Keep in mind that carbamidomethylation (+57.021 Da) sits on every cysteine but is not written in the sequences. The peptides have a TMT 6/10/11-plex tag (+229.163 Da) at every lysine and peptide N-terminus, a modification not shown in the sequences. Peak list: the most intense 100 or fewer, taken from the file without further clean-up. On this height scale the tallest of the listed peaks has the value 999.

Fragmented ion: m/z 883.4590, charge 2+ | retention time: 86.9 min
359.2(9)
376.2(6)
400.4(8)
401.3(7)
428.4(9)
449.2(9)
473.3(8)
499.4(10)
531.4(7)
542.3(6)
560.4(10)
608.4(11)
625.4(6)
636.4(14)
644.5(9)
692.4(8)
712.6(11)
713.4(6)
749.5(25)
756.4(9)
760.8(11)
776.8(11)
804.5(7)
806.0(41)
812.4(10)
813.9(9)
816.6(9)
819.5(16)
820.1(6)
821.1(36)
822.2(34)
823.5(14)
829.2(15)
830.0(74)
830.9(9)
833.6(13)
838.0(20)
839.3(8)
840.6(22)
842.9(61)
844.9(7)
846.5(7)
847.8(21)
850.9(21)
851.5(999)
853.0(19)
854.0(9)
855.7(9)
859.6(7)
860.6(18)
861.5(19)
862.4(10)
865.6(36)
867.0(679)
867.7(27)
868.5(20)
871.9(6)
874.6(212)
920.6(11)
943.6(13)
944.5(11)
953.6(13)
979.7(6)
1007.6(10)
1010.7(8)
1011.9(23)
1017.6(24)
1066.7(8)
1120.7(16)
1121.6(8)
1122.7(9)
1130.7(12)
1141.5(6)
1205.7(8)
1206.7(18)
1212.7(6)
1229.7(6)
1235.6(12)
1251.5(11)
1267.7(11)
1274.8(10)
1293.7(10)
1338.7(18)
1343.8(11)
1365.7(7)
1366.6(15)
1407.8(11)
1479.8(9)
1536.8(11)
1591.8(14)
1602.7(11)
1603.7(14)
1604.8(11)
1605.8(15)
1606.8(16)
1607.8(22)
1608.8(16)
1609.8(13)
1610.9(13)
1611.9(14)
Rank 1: ENYLGNSLM[+15.9949]APVGR [good]
Elemental formula: C73[13C]4H125N20[15N]O24S | Monoisotopic mass: 1764.9032 Da | Error: +0.2 ppm | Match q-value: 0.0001 | From protein: Multiple myeloma tumor-associated protein 2 (MMTAG2, Q9BU76) | Residues: 28-41 | Protein's organism: Homo sapiens
Ion assignments: 749.5 b4+, 874.6 parent-H2O++, 1017.6 y10+

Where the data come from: Species of origin: Homo sapiens. Experimental condition: run type: fraction series; strain: Jurkat; material: cells; health: T-cell acute lymphoblastic leukemia cell line; time: 4 hours; tmt channels: vehicle (DMSO) x3, ALV1 1 µM, ALV2 1 µM; fraction: 12. Digestion protease: trypsin. Mass spectrometer: Orbitrap Fusion Lumos. Fragmentation method: CID. Fragment masses are of low resolution, good to about 0.5 m/z.